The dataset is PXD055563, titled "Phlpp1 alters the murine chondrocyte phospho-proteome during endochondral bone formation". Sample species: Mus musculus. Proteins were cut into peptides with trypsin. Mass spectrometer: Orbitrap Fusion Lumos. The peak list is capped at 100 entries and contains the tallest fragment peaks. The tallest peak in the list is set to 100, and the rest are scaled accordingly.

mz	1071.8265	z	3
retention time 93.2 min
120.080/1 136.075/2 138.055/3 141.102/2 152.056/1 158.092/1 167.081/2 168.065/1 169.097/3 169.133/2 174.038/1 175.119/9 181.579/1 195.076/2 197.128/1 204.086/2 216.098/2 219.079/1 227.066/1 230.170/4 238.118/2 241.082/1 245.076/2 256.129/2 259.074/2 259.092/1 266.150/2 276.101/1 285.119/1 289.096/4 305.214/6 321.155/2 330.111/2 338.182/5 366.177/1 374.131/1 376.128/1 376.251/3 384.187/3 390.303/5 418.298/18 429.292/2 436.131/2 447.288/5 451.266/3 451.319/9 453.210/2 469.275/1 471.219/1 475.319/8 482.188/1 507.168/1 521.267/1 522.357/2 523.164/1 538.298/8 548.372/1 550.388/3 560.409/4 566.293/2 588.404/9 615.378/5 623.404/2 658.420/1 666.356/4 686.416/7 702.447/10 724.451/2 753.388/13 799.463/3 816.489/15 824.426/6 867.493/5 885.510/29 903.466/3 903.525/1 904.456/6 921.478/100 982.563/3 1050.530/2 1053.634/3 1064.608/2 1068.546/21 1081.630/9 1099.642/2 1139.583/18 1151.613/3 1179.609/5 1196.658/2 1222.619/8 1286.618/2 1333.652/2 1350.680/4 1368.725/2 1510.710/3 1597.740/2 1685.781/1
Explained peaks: imm F 120.080; imm Y 136.075; int. PA-CO 141.102; y1-NH3 158.092; int. PA 169.097; int. PV-CO 169.133; y1 175.119; int. PV 197.128; int. SQ 216.098; int. M[Oxidation]A 219.079; int. PAS-H2O 238.118; int. PAS 256.129; int. QM[Oxidation] 276.101; int. C[Carbamidomethyl]Q 289.096; cleaved tag 305.214; y2-NH3 321.155; y2 338.182; int. N[Deamidated]GNS 374.131; int. SC[Carbamidomethyl]Q 376.128; int. PASQ 384.187; a1 390.303; b1 418.298; int. C[Carbamidomethyl]QM[Oxidation] 436.131; y3 451.266; int. PASQS 471.219; b2 475.319; int. C[Carbamidomethyl]QM[Oxidation]A 507.168; y4-NH3 521.267; int. SC[Carbamidomethyl]QM[Oxidation] 523.164; y4 538.298; a3 560.409; b3 588.404; y5 666.356; b4 702.447; y6 753.388; b5-NH3 799.463; b5 816.489; y7 824.426; b6-H3PO4 885.510; y8-H2O 903.466; y8-NH3 904.456; y8 921.478; b7-H3PO4 982.563; y9-H2O 1050.530; y9 1068.546; b8-H3PO4 1081.630; y10 1139.583; a8 1151.613; b8 1179.609; b9-H3PO4 1196.658; y11-CH4SO 1222.619; y11 1286.618; b10-H2O 1333.652; y12-CH4SO 1350.680; y13-CH4SO 1510.710; y14-CH4SO 1597.740
Proposed sequence: [TMTpro]-IGLNNS[Phospho]PVN[Deamidated]GNSSC[Carbamidomethyl]QM[Oxidation]AFPASQSLYR
Confidence: favoured
Could also be: [TMTpro]-IGLNNS[Phospho]PVNGN[Deamidated]SSC[Carbamidomethyl]QM[Oxidation]AFPASQSLYR, outside chance
From protein: Forkhead box protein C1 (Foxc1, Q61572)
Position in protein: 516-541
Neutral mass: 3212.458 Da